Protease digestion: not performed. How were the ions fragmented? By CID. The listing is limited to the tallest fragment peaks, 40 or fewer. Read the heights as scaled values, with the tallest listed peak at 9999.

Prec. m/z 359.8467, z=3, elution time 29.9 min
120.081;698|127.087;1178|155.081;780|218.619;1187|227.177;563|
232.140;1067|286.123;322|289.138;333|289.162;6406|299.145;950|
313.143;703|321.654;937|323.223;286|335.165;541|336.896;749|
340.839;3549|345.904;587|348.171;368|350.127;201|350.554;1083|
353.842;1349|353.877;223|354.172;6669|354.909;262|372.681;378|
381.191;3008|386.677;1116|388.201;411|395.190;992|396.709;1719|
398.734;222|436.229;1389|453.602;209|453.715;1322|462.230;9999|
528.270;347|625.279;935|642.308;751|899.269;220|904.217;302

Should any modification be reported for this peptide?
None.

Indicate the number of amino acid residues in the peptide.
The peptide is 11 residues long.

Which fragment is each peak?
- 120.08: F immonium
- 127.09: a(2)
- 155.08: b(2)
- 218.62: y(4)++
- 232.14: y(2)
- 286.12: b(3)
- 289.16: y(3)
- 313.14: b(7)-NH3++
- 321.65: b(7)++
- 340.84: y(10)+++
- 353.84: precursor-H2O+++
- 354.17: precursor-NH3+++
- 386.68: b(8)-NH3++
- 388.20: y(8)-NH3++
- 395.19: b(8)++
- 396.71: y(8)++
- 436.23: y(4)
- 453.72: y(9)-NH3++
- 462.23: y(9)++
- 625.28: b(7)-NH3
- 642.31: b(7)

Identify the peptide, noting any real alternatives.
GPMKGGNFGGR, 99%